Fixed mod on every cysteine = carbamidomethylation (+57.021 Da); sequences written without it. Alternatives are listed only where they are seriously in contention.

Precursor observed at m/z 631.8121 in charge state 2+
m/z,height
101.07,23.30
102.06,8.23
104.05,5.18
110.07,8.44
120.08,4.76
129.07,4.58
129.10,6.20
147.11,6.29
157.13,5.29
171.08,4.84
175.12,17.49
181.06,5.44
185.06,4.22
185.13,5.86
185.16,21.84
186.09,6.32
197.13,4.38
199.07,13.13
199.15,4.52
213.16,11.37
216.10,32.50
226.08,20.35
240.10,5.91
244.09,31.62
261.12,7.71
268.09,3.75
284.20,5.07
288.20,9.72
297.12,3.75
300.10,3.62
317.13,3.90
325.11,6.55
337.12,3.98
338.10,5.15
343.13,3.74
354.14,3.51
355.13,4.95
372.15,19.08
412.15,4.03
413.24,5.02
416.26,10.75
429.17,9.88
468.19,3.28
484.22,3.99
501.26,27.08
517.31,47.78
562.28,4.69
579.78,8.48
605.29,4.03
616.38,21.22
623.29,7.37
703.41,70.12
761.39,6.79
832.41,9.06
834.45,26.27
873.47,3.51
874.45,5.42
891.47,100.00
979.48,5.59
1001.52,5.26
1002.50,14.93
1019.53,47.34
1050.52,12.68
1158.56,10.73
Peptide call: NEQGMSVTQLR (almost certain)
PTMs: none
Elemental formula: C50H87N17O19S
Precursor mass error: +0.9 ppm
Explained intensity: 71%
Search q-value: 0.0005
Neutral mass: 1261.610 Da
Residues whose order the peaks leave open: N1-E2
Annotated peaks: 101.07 imm Q | 102.06 imm E | 104.05 imm M | 175.12 y1 | 186.09 internal-QG | 216.10 a2 | 226.08 b2-H2O | 244.09 b2 | 288.20 y2 | 317.13 internal-QGM | 354.14 b3-H2O | 355.13 b3-NH3 | 372.15 b3 | 412.15 b4-NH3 | 416.26 y3 | 429.17 b4 | 501.26 y9-H2O^2+ | 517.31 y4 | 616.38 y5 | 703.41 y6 | 834.45 y7 | 873.47 y8-H2O | 874.45 y8-NH3 | 891.47 y8 | 1001.52 y9-H2O | 1002.50 y9-NH3 | 1019.53 y9

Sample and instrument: The study covers Homo sapiens and Burkholderia thailandensis. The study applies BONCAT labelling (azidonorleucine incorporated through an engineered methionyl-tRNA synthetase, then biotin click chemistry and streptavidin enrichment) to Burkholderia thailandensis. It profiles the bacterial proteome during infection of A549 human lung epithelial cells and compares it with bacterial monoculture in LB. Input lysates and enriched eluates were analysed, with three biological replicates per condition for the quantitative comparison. Sample details: extract: total lysate (input); fraction: gel band 9. Enzymatic digestion was performed using trypsin. Instrument used: Q Exactive.